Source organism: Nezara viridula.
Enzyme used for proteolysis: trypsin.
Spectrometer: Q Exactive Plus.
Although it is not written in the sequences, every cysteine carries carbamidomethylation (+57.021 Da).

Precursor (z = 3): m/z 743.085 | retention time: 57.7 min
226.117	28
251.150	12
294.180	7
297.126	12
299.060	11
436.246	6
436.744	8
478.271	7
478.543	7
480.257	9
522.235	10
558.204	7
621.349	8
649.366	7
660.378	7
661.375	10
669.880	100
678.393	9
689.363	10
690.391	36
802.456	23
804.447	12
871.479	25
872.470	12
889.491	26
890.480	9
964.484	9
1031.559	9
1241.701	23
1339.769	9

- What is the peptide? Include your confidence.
  NPHILNLSPPLNLNPIWFK
Conf.: secure

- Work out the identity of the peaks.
  m/z 669.880: y11^2
m/z 690.391: y5
m/z 889.491: b8
m/z 871.479: b8-18
m/z 1241.701: y10
m/z 802.456: b7
m/z 804.447: y6
m/z 872.470: b8-17
m/z 251.150: int HI
m/z 661.375: y11-17^2
m/z 689.363: b6
m/z 480.257: y3
m/z 1031.559: y8
m/z 621.349: y10^2
m/z 649.366: int PPLNLN
m/z 478.271: int HILN
m/z 294.180: y2
m/z 436.246: b8-18^2

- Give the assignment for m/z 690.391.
  m/z 690.391: y5, the last 5 residues (PIWFK), charge 1+.

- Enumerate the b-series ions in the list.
  b6, b7 and b8.

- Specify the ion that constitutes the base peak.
  m/z 669.880: y11^2, the last 11 residues (PPLNLNPIWFK), charge 2+.

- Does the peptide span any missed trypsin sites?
  No, none.